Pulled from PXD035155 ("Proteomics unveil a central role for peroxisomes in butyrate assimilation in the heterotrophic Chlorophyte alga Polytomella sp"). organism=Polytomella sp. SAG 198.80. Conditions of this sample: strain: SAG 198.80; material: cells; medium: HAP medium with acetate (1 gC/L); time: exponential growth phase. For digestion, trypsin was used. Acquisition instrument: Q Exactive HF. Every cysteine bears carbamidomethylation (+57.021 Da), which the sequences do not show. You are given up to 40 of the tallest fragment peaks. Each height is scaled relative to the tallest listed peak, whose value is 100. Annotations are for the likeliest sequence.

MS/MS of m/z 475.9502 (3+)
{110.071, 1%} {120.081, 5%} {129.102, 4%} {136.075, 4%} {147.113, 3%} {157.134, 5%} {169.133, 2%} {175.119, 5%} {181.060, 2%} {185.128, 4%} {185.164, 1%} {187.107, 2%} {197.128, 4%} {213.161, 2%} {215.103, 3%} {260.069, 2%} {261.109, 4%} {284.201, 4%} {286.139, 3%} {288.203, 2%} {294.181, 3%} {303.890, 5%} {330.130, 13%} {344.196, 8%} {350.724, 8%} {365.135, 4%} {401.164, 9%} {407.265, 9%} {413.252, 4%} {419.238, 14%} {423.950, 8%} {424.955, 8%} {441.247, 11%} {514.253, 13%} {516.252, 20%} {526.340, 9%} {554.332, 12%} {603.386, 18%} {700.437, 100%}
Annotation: 147.11 -> y1 +K | 407.27 -> y3 +FI | 603.39 -> y5 +PV | 700.44 -> y6 +P | 350.72 -> y6++ | 185.13 -> b2 +AI | 514.25 -> b5 +VDD | 129.10 -> y1-H2O | 157.13 -> a2 | 169.13 -> int PV-CO | 185.16 -> int IV-CO | 187.11 -> int VD-CO | 197.13 -> int PV | 213.16 -> int IV | 215.10 -> int VD | 294.18 -> int PPV | 330.13 -> int VDD | 344.20 -> int PVF | 441.25 -> int PPVF | 554.33 -> int PPVFI | 120.08 -> Imm-F
Best match: AIVDDVIPPVFIK
Probability correct: 99%
Formula: C69H112N14O18; Calculated monoisotopic mass: 1424.8279 Da; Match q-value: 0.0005; Protein: MI domain-containing protein (PPAR00522_LOCUS18291, A0A7S0VHJ9); Neutral mass: 1424.829 Da